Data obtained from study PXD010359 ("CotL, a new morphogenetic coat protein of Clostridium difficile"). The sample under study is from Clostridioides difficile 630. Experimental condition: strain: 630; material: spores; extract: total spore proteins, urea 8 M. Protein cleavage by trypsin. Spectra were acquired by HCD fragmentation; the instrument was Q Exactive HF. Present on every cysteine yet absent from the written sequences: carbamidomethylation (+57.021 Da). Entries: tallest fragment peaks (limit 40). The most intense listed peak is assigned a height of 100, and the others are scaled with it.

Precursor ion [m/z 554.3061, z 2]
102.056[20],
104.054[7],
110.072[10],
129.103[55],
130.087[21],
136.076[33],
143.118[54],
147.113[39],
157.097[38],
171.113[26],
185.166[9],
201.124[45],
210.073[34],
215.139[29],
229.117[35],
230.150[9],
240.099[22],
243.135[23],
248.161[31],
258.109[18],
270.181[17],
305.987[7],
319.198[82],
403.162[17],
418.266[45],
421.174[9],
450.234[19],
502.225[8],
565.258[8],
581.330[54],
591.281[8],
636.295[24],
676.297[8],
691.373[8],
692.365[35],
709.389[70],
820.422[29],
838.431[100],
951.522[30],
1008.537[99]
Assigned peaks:
102.06,imm(E)
129.10,a2
130.09,y1-NH3
136.08,imm(Y)
143.12,int GL-CO
147.11,y1
157.10,b2
171.11,int GL
215.14,int LE-CO
230.15,y2-H2O
240.10,int EQ-H2O
243.14,int LE
248.16,y2
258.11,int EQ
270.18,b3
319.20,y3
403.16,int EQY-H2O
418.27,y4
421.17,int EQY
581.33,y5
691.37,y6-H2O
692.37,y6-NH3
709.39,y6
820.42,y7-H2O
838.43,y7
951.52,y8
1008.54,y9
Peptide: VGLEQYVATK (confident)
Theoretical neutral mass: 1106.5972 Da | Share of listed intensity explained: 82% | Bond coverage: 9 of 9